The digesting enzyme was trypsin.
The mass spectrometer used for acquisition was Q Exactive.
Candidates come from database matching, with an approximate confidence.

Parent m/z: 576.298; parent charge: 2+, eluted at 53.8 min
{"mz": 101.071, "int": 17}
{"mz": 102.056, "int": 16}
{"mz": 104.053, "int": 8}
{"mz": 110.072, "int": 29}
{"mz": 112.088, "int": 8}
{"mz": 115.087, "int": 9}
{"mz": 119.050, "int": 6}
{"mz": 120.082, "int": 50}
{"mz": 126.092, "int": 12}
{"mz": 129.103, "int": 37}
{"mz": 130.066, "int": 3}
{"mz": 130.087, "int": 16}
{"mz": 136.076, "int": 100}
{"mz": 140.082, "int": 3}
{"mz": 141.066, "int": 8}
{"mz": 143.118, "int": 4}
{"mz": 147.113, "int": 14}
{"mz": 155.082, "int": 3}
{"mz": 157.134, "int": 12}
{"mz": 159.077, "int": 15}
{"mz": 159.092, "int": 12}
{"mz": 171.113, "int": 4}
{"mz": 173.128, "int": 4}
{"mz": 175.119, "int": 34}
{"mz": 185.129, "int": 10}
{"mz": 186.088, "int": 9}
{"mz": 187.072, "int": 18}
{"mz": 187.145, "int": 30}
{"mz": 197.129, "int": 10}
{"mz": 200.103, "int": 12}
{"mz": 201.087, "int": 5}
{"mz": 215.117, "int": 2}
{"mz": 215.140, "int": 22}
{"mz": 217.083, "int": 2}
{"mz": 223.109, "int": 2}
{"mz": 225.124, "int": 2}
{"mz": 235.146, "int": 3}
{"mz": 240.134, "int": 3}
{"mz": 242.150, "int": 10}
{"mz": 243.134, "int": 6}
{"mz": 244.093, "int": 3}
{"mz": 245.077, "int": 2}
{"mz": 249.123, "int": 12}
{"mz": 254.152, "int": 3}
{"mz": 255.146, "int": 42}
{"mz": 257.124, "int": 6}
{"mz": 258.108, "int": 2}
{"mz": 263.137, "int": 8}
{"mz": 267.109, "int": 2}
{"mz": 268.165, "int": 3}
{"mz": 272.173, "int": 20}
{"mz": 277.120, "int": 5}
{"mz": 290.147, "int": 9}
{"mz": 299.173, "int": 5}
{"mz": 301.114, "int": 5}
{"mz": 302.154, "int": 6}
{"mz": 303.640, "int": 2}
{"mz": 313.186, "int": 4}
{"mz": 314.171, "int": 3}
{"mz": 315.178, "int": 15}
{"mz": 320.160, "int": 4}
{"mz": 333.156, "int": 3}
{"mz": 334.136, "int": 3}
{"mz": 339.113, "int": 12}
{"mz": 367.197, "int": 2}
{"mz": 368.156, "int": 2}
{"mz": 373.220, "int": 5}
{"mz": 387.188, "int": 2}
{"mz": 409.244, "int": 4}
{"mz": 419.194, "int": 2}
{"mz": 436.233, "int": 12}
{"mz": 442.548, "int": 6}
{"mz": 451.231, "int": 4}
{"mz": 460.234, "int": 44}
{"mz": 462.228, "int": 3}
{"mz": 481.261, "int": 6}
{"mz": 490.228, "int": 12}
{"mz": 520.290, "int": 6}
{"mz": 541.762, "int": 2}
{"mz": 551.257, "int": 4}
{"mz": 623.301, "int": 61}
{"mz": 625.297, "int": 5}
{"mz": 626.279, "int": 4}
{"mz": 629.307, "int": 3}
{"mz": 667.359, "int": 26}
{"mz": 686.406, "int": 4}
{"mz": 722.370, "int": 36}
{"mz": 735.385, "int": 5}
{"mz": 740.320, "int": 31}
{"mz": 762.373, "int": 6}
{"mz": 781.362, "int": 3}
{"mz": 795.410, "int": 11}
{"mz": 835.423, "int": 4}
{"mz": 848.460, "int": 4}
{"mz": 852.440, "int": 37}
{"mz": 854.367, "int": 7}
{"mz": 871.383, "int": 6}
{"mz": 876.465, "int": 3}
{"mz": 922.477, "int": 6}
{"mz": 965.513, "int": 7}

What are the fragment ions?
immonium Q = 101.071, immonium E = 102.056, immonium R-17 = 112.088, immonium F = 120.082, a2 = 159.077, y1 = 175.119, b2 = 187.072, y2-17 = 255.146, y2 = 272.173, LGQ internal = 299.173, GQF internal = 333.156, y3 = 373.220, y4 = 520.290, y5 = 667.359, y6 = 795.410, y7 = 852.440

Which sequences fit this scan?
GELGQFFTPR
Estimated probability: 99%